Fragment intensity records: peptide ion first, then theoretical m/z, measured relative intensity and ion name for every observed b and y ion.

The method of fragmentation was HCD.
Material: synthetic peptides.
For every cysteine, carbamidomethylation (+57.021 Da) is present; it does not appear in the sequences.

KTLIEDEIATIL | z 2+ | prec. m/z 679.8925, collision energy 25
132.102 84 y1
230.150 14 b2
245.186 583 y2
343.234 26 b3
346.234 108 y3
415.219 14 b7++
417.271 59 y4
456.318 127 b4
471.761 68 b8++
507.279 192 b9++
530.355 7 y5
557.803 598 b10++
585.361 67 b5
614.345 112 b11++
700.388 29 b6
829.430 102 b7
942.514 260 b8
1013.551 418 b9
1114.599 999 b10
1227.683 83 b11

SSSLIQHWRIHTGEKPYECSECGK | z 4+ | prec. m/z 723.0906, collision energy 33
147.113 523 y1
175.071 620 b2
204.134 373 y2
262.103 553 b3
364.165 730 y3
375.187 470 b4
493.208 356 y4
548.288 344 b9++
565.218 691 y9++
580.240 490 y5
674.350 288 b17+++
712.991 682 y17+++
740.270 352 y6
758.677 841 y18+++
801.364 821 y19+++
839.058 769 y20+++
869.313 340 y7
880.963 458 b15++
905.764 479 y22+++
1032.376 379 y8
1129.429 999 y9

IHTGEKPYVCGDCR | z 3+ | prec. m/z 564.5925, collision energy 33
175.119 43 y1
251.150 999 b2
334.118 55 y5++
335.150 964 y2
352.198 102 b3
382.208 11 b7++
383.652 20 y6++
409.219 7 b4
450.177 21 y3
463.740 23 b8++
465.184 5 y7++
507.198 200 y4
513.274 37 b9++
513.710 171 y8++
538.262 37 b5
577.758 148 y9++
593.290 4 b10++
642.279 15 y10++
666.357 30 b6
667.229 579 y5
670.790 171 y11++
679.314 19 b12++
721.314 588 y12++
766.297 301 y6
789.843 40 y13++
926.473 8 b8
929.360 134 y7
1026.413 753 y8
1154.508 20 y9
1283.551 5 y10
1340.572 9 y11

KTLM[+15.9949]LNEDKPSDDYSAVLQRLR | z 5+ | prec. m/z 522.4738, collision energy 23
175.119 41 y1
245.638 59 b4++
288.203 24 y2
314.866 52 y8+++
343.234 114 b3
359.202 56 b6++
369.221 56 y9+++
392.761 137 y6++
423.723 39 b7++
428.280 368 y7++
471.796 999 y8++
490.269 245 b4
501.905 24 b13+++
507.267 88 y13+++
549.965 27 y14+++
553.327 139 y9++
588.308 228 y15+++
603.353 93 b5
610.841 32 y10++
631.322 347 y16+++
669.336 308 y17+++
694.840 60 b12++
707.031 80 y18+++
752.353 485 b13++
760.397 211 y13++
833.885 58 b14++

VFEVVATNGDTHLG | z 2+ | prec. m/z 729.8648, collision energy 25
247.144 380 b2
326.182 65 y3
376.187 774 b3
427.230 104 y4
475.255 583 b4
542.275 182 y11++
574.324 231 b5
599.278 111 y6
606.796 126 y12++
645.361 88 b6
713.321 169 y7
814.369 442 y8
885.406 999 y9
984.474 759 y10
1083.543 239 y11
1212.585 360 y12

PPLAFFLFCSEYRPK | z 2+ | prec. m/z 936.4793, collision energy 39
147.113 69 y1
195.113 321 b2
244.166 178 y2
308.197 617 b3
379.234 999 b4
400.267 123 y3
526.302 333 b5
543.755 27 y8++
563.330 549 y4
673.371 205 b6
692.373 95 y5
779.405 228 y6
786.455 92 b7
814.900 58 b13++
887.953 72 y14++
939.435 558 y7
1086.504 884 y8
1199.588 720 y9
1346.656 740 y10
1493.725 459 y11
1564.762 331 y12
1677.846 116 y13
1774.899 66 y14

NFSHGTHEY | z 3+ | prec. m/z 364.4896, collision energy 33
182.081 706 y1
372.159 480 y6++
415.675 999 y7++
448.183 287 y3
549.230 98 y4
606.252 643 y5
743.311 76 y6

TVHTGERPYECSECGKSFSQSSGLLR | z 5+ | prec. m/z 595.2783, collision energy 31
175.119 150 y1
201.123 103 b2
201.147 25 y3++
229.658 27 y4++
273.174 71 y5++
288.203 254 y2
316.690 29 y6++
338.182 234 b3
390.856 28 b10+++
391.201 34 b7++
401.287 162 y3
439.230 59 b4
458.309 999 y4
496.251 20 b5
521.259 67 b9++
545.341 757 y5
585.781 172 b10++
632.373 701 y6
633.844 33 y12++
660.284 101 b17+++
665.796 202 b11++
709.307 194 b18+++
709.312 194 b12++
713.859 88 y13++
738.318 202 b19+++
773.833 152 b13++
781.004 31 b20+++
853.849 49 b14++
882.359 89 b15++